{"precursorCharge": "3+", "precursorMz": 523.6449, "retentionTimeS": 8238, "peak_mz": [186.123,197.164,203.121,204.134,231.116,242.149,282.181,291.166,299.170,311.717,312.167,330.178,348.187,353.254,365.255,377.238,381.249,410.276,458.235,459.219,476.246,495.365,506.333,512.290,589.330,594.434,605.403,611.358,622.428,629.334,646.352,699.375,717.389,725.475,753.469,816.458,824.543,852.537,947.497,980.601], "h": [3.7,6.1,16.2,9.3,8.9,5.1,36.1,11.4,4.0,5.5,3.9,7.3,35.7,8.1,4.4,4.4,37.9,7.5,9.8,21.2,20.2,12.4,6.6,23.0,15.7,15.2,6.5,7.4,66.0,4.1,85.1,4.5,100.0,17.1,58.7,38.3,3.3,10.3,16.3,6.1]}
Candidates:
1. KIPAIVMVAGLQGSGK 99%
Modified residues: none; Theoretical neutral mass: 1567.9120 Da; Cleavages seen: 10 of 15; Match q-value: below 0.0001; Protein's organism: Chlorobaculum tepidum
Identified fragments:
204.134: y2
291.166: y3
348.187: y4
476.246: y5
589.330: y6
646.352: y7
717.389: y8
816.458: y9
947.497: y10
410.276: b4
622.428: b6
311.717: b6++
753.469: b7
377.238: b7++
852.537: b8
980.601: b10
186.123: y2-H2O
330.178: y4-H2O
458.235: y5-H2O
459.219: y5-NH3
699.375: y8-H2O
506.333: b5-NH3
605.403: b6-NH3
594.434: a6
725.475: a7
824.543: a8
203.121: int(VM-CO)
231.116: int(VM)
242.149: int(LQ)
282.181: int(IPA)
299.170: int(GLQ)
381.249: int(PAIV)
512.290: int(PAIVM)
611.358: int(PAIVMV)

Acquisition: Taxonomy: Chlorobaculum tepidum TLS. Recorded for this sample: material: whole cell lysate; time: 20 hours post incubation. Protein digestion was performed with trypsin. Fragmentation technique: HCD.